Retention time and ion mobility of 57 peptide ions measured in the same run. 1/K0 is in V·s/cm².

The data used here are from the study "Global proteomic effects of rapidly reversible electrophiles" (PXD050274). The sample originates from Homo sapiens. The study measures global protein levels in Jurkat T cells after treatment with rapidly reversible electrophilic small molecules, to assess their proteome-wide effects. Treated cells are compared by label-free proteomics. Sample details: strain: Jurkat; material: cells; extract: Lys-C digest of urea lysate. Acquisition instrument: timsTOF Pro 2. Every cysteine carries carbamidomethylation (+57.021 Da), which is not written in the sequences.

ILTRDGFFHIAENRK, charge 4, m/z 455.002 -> 1/K0 0.742, RT 27.4 min
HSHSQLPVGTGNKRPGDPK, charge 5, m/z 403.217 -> 1/K0 0.758, RT 14.1 min
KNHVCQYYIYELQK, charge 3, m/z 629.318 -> 1/K0 0.873, RT 26.5 min
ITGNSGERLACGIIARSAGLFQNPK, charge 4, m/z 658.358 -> 1/K0 0.978, RT 38.2 min
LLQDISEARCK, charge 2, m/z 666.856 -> 1/K0 0.994, RT 22.2 min
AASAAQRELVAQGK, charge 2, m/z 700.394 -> 1/K0 1.002, RT 17.3 min
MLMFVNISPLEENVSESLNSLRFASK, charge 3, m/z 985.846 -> 1/K0 1.163, RT 52.4 min
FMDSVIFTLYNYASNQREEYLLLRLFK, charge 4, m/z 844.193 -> 1/K0 1.048, RT 55.9 min
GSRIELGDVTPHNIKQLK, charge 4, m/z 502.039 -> 1/K0 0.832, RT 26.1 min
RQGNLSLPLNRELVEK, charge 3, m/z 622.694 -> 1/K0 0.919, RT 28.3 min
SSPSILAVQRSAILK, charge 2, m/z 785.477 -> 1/K0 1.078, RT 31.2 min
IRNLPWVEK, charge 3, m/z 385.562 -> 1/K0 0.717, RT 28.3 min
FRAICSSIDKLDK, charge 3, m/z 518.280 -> 1/K0 0.844, RT 24.9 min
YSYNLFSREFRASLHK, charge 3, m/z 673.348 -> 1/K0 0.935, RT 31.0 min
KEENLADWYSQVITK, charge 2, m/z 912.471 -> 1/K0 1.118, RT 37.5 min
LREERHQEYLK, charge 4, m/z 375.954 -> 1/K0 0.714, RT 14.0 min
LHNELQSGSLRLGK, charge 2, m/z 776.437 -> 1/K0 1.046, RT 23.2 min
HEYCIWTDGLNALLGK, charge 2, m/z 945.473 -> 1/K0 1.197, RT 45.7 min
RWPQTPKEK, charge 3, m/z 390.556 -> 1/K0 0.731, RT 15.7 min
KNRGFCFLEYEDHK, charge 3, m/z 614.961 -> 1/K0 0.868, RT 26.3 min
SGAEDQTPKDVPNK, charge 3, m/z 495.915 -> 1/K0 0.852, RT 15.1 min
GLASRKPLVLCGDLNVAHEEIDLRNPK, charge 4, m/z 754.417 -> 1/K0 1.017, RT 30.9 min
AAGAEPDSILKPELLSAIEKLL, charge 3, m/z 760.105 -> 1/K0 0.884, RT 55.9 min
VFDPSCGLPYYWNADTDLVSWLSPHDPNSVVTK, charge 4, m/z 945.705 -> 1/K0 1.073, RT 51.6 min
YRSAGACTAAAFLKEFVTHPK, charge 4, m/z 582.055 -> 1/K0 0.841, RT 36.3 min
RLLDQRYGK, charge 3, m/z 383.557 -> 1/K0 0.712, RT 17.0 min
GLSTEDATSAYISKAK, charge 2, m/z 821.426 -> 1/K0 1.124, RT 25.0 min
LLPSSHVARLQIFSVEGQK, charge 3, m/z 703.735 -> 1/K0 0.959, RT 32.3 min
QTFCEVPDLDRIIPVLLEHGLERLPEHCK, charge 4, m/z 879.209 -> 1/K0 1.070, RT 47.7 min
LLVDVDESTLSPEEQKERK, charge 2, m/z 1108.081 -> 1/K0 1.235, RT 28.2 min
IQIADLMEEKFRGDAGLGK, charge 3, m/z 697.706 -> 1/K0 0.922, RT 37.1 min
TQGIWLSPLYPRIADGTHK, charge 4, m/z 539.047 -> 1/K0 0.816, RT 36.8 min
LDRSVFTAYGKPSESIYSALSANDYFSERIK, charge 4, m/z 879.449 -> 1/K0 1.114, RT 39.9 min
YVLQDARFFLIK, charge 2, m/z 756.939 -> 1/K0 1.052, RT 40.5 min
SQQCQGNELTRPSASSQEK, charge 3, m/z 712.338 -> 1/K0 0.893, RT 16.3 min
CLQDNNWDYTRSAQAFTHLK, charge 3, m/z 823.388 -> 1/K0 1.037, RT 32.8 min
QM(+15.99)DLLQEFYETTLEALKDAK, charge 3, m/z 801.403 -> 1/K0 1.031, RT 55.3 min
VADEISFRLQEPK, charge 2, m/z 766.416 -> 1/K0 1.061, RT 30.5 min
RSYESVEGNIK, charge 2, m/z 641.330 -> 1/K0 0.942, RT 18.8 min
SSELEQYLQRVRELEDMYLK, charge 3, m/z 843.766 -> 1/K0 1.027, RT 47.3 min
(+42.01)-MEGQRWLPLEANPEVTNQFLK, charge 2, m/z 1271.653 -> 1/K0 1.265, RT 46.6 min
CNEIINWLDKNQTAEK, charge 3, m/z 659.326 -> 1/K0 0.880, RT 34.8 min
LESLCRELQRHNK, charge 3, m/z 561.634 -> 1/K0 0.808, RT 19.3 min
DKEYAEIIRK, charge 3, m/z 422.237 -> 1/K0 0.729, RT 20.4 min
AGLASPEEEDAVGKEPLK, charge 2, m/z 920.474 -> 1/K0 1.142, RT 25.5 min
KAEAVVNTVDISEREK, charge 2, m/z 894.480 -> 1/K0 1.144, RT 21.6 min
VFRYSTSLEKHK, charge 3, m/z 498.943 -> 1/K0 0.805, RT 18.1 min
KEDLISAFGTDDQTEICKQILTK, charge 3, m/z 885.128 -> 1/K0 0.988, RT 36.3 min
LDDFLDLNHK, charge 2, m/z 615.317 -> 1/K0 0.935, RT 32.4 min
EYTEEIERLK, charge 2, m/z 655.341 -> 1/K0 0.983, RT 25.5 min
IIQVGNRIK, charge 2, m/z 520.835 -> 1/K0 0.891, RT 20.4 min
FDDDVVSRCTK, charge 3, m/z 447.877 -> 1/K0 0.786, RT 20.7 min
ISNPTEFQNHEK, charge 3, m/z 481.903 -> 1/K0 0.788, RT 19.3 min
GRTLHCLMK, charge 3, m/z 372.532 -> 1/K0 0.727, RT 16.8 min
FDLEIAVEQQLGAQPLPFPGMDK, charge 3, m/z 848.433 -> 1/K0 0.942, RT 51.2 min
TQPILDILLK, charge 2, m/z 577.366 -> 1/K0 0.885, RT 45.1 min
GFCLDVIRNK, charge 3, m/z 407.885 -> 1/K0 0.731, RT 30.2 min